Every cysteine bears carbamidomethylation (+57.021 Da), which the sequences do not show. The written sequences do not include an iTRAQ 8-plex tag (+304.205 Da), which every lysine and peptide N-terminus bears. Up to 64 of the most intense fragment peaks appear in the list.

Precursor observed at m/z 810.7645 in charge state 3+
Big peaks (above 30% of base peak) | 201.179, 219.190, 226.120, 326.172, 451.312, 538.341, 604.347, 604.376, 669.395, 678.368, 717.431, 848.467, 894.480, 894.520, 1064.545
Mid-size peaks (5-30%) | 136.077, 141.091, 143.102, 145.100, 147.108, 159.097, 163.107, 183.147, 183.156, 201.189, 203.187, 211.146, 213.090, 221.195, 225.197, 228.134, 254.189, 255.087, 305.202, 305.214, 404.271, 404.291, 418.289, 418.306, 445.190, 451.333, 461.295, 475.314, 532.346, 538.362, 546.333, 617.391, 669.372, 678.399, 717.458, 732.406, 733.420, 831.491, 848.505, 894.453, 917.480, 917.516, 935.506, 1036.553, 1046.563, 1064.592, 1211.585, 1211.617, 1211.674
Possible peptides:
- LGEIMSEFPLDPQMSK [0.99]
Precursor mass error: -3.3 ppm
Matched intensity: 33%
Backbone bonds with an ion: 12 of 15
Precursor neutral mass: 2429.272 Da
Order not shown by the fragments: P9-D11, P12-Q13
Fragment matches: {"y(1)": 451.312, "y(2)": 538.341, "y(3)": 669.395, "y(5)": 894.520, "b(1)": 418.289, "b(2)": 475.314, "b(3)": 604.347, "b(4)": 717.458, "b(5)": 848.467, "b(6)": 935.506, "b(7)": 1064.545, "b(8)": 1211.617, "b(6)-H2O": 917.516, "b(7)-H2O": 1046.563, "a(7)": 1036.553}

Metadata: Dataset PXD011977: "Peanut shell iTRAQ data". Source species: Arachis hypogaea. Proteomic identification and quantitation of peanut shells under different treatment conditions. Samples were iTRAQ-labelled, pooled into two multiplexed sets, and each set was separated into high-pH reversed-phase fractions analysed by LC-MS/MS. Recorded for this sample: run type: fraction series; material: shell; extract: high-pH reversed-phase peptide fraction; itraq channels: mixed treatment conditions. The digest was prepared with trypsin. MS used: TripleTOF 5600.